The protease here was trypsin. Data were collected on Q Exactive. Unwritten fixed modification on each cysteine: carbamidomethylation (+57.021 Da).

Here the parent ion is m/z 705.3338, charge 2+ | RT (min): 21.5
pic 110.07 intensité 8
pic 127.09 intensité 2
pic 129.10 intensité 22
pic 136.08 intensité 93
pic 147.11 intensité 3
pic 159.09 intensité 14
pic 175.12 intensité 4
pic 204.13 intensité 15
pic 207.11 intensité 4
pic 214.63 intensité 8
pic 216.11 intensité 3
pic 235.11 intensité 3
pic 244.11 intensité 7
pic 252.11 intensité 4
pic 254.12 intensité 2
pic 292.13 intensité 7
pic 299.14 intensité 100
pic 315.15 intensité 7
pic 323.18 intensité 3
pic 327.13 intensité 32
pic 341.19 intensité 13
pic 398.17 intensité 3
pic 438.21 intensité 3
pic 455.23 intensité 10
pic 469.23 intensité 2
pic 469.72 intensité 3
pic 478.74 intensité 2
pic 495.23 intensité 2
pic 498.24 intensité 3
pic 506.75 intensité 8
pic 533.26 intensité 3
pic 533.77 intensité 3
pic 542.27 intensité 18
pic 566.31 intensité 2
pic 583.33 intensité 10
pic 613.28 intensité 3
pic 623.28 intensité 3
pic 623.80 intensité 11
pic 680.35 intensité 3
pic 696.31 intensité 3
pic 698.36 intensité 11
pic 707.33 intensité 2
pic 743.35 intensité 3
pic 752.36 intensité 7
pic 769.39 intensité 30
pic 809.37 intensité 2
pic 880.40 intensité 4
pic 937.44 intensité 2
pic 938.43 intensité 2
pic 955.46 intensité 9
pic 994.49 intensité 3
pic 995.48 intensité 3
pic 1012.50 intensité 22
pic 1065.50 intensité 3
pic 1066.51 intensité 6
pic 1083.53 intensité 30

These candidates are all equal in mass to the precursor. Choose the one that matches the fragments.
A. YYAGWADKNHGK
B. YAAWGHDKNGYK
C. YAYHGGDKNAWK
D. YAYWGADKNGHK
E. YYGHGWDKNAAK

Choose A, YYAGWADKNHGK. The b and y ion matches total 15 for A, 3 for B, 6 for C, 11 for D and 5 for E.

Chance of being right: 99%
Annotation:
m/z 110.07: H immonium
m/z 129.10: y1-H2O
m/z 136.08: Y immonium
m/z 147.11: y1
m/z 159.09: W immonium
m/z 204.13: y2
m/z 207.11: int(YA-CO)
m/z 216.11: int(GW-CO)
m/z 235.11: int(YA)
m/z 244.11: int(GW)
m/z 252.11: int(NH)
m/z 292.13: int(YAG)
m/z 299.14: a2
m/z 315.15: int(AGW)
m/z 323.18: y3-H2O
m/z 327.13: b2
m/z 341.19: y3
m/z 398.17: b3
m/z 438.21: y4-NH3
m/z 455.23: y4
m/z 469.72: y8-NH3 2+
m/z 495.23: int(DKNH)
m/z 498.24: y9-NH3 2+
m/z 506.75: y9 2+
m/z 533.26: y10-H2O 2+
m/z 533.77: y10-H2O 2+ M+1
m/z 542.27: y10 2+
m/z 566.31: y5-NH3
m/z 583.33: y5
m/z 623.28: b11-H2O 2+
m/z 623.80: y11 2+
m/z 680.35: y6-H2O
m/z 698.36: y6
m/z 752.36: y7-NH3
m/z 769.39: y7
m/z 955.46: y8
m/z 994.49: y9-H2O
m/z 995.48: y9-NH3
m/z 1012.50: y9
m/z 1066.51: y10-NH3
m/z 1083.53: y10